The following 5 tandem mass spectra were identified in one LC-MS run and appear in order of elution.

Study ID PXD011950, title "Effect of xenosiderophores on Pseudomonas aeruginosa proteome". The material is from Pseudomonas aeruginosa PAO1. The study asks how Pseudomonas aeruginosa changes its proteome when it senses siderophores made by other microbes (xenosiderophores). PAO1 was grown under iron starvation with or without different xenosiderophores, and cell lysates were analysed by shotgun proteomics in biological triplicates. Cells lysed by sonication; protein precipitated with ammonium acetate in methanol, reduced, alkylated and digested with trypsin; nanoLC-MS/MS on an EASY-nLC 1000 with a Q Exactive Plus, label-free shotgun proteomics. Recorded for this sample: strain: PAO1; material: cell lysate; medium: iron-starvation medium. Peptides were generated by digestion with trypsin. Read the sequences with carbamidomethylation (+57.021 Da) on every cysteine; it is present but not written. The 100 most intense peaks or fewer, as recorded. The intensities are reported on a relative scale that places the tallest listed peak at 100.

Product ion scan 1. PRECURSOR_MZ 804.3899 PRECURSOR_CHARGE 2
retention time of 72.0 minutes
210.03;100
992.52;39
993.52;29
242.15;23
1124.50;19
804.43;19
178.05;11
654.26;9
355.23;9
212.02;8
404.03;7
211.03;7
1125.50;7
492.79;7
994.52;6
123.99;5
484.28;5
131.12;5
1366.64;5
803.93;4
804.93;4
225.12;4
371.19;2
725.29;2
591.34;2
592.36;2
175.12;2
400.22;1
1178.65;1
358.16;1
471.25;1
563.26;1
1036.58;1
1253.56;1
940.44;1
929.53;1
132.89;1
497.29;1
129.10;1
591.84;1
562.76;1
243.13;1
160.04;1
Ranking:
1. IQLEPSSKAPQSCY (90%)
Mods: only the fixed ones; Intensity explained: 25%; Bond coverage: 5 of 13
Peaks accounted for: 225.12 b2-NH3 | 242.15 b2 | 355.23 b3 | 371.19 internal QLE | 400.22 internal PSSK | 471.25 internal PSSKA | 484.28 b4 | 562.76 y10(2+) | 563.26 y10(2+) iso1 | 654.26 y5 | 725.29 y6 | 1124.50 y10 | 1125.50 y10 iso1 | 1253.56 y11 | 1366.64 y12

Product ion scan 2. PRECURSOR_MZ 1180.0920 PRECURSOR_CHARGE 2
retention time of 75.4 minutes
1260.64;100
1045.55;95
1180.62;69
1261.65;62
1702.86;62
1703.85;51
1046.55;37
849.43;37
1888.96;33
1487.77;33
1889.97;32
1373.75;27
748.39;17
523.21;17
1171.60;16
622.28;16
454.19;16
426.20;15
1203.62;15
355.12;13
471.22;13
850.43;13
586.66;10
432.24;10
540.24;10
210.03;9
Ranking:
1. QENVSVSQNIGGTPVTSQTGEVK (90%)
Mods: none; Intensity explained: 77%; Bond coverage: 9 of 22
Peaks accounted for: 355.12 b3-NH3 | 432.24 y4 | 454.19 b4-NH3 | 471.22 b4 | 540.24 b5-H2O | 748.39 y7 | 849.43 y8 | 1045.55 y10 | 1046.55 y10 iso1 | 1203.62 y12 | 1260.64 y13 | 1261.65 y13 iso1 | 1487.77 y15 | 1702.86 y17 | 1703.85 y17 iso1 | 1888.96 y19 | 1889.97 y19 iso1

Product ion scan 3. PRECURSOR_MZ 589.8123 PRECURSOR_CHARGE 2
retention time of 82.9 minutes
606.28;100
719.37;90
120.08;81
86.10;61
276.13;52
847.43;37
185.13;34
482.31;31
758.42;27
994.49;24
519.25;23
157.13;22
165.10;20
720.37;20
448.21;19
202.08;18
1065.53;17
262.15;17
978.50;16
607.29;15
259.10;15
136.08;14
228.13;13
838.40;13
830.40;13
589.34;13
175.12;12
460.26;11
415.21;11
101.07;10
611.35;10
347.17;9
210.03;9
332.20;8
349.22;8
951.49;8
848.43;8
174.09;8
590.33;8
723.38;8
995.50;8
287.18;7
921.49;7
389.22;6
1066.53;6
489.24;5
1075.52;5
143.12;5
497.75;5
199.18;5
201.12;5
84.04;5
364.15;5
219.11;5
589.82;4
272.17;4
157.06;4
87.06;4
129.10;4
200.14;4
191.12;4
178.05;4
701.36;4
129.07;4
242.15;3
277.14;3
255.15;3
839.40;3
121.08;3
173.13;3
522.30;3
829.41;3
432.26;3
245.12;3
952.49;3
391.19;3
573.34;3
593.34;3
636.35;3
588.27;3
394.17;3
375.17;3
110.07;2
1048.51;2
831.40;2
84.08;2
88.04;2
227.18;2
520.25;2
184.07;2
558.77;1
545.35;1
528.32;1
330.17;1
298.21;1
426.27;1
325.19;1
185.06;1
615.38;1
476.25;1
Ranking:
1. LAFQLSAGESR (99%)
Mods: none; Intensity explained: 69%; Bond coverage: 10 of 10
Peaks accounted for: 84.04 imm(E-H2O) | 86.10 imm(L/I) | 101.07 imm(Q) | 120.08 imm(F) | 121.08 imm(F) iso1 | 129.07 internal AG | 157.13 a2 | 173.13 internal LS-CO | 175.12 y1 | 185.13 b2 | 191.12 internal AF-CO | 201.12 internal LS | 219.11 internal AF | 242.15 internal QL | 245.12 y2-NH3 | 262.15 y2 | 276.13 internal FQ | 277.14 internal FQ iso1 | 332.20 b3 | 347.17 internal AFQ | 389.22 internal FQL | 391.19 y3 | 415.21 y8-H2O(2+) | 432.26 a4 | 448.21 y4 | 460.26 b4 | 476.25 internal FQLS | 489.24 y9-NH3(2+) | 497.75 y9(2+) | 519.25 y5 | 520.25 y5 iso1 | 545.35 a5 | 573.34 b5 | 606.28 y6 | 607.29 y6 iso1 | 701.36 y7-H2O | 719.37 y7 | 720.37 y7 iso1 | 829.41 y8-H2O | 830.40 y8-NH3 | 831.40 y8-NH3 iso1 | 847.43 y8 | 848.43 y8 iso1 | 994.49 y9 | 995.50 y9 iso1 | 1048.51 y10-NH3 | 1065.53 y10 | 1066.53 y10 iso1
Likely co-fragmented peptide: NSGYFEPLPR, 2+, precursor 590.29. Ions: 202.08 b2 | 259.10 b3 | 272.17 y2 | 482.31 y4 | 611.35 y5 | 758.42 y6 | 921.49 y7 | 978.50 y8

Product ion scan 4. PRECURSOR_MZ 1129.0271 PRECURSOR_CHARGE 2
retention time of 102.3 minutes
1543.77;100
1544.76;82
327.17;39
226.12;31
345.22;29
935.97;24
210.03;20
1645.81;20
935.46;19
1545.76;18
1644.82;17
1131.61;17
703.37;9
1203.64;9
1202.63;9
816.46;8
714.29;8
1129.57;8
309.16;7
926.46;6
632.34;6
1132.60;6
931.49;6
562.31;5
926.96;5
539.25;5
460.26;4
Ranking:
1. EEEPQTPDEASLDLAATDGIR (99%)
Mods: none; Intensity explained: 92%; Bond coverage: 11 of 20
Peaks accounted for: 226.12 internal PQ | 309.16 internal PQT-H2O | 327.17 internal PQT | 345.22 y3 | 460.26 y4 | 539.25 internal PQTPD | 632.34 y6 | 703.37 y7 | 714.29 b6 | 816.46 y8 | 926.46 y18-H2O(2+) | 926.96 y18-H2O(2+) iso1 | 931.49 y9 | 935.46 y18(2+) | 935.97 y18(2+) iso1 | 1131.61 y11 | 1202.63 y12 | 1203.64 y12 iso1 | 1543.77 y15 | 1544.76 y15 iso1 | 1545.76 y15 iso2 | 1644.82 y16 | 1645.81 y16 iso1

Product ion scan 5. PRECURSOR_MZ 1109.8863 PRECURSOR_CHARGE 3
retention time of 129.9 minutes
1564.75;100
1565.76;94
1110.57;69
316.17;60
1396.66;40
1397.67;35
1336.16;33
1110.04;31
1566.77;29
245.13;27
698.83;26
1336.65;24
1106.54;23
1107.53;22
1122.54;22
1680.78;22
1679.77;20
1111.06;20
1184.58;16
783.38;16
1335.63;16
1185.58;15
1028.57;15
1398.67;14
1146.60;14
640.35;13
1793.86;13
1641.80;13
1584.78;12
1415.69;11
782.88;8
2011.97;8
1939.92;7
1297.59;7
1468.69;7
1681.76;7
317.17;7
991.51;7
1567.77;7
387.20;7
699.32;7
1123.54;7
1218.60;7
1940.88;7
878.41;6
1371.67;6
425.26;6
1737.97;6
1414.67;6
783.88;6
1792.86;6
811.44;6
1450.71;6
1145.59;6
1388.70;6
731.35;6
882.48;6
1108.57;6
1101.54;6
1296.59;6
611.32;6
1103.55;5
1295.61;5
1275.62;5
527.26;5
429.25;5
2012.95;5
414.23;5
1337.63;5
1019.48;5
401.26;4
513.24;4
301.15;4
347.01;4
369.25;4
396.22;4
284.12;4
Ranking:
1. MLALAGTPLGMNFAFLDPAPDACAASLGEHIR (90%)
Mods: only the fixed ones; Intensity explained: 56%; Bond coverage: 15 of 31
Peaks accounted for: 245.13 b2 | 284.12 internal DPA | 316.17 b3 | 317.17 b3 iso1 | 369.25 internal LALA | 401.26 a4 | 425.26 y3 | 429.25 b4 | 513.24 internal PLGMN | 611.32 y5 | 640.35 b7-H2O | 698.83 y13(2+) | 782.88 y15(2+) | 811.44 y7 | 882.48 y8 | 1184.58 y11 | 1185.58 y11 iso1 | 1335.63 y25(2+) | 1371.67 b14-NH3 | 1388.70 b14 | 1396.66 y13 | 1397.67 y13 iso1 | 1398.67 y13 iso2 | 1414.67 y27(2+) | 1564.75 y15 | 1565.76 y15 iso1 | 1566.77 y15 iso2 | 1567.77 y15 iso3 | 1679.77 y16 | 1680.78 y16 iso1 | 1792.86 y17 | 1939.92 y18 | 2011.97 b20-NH3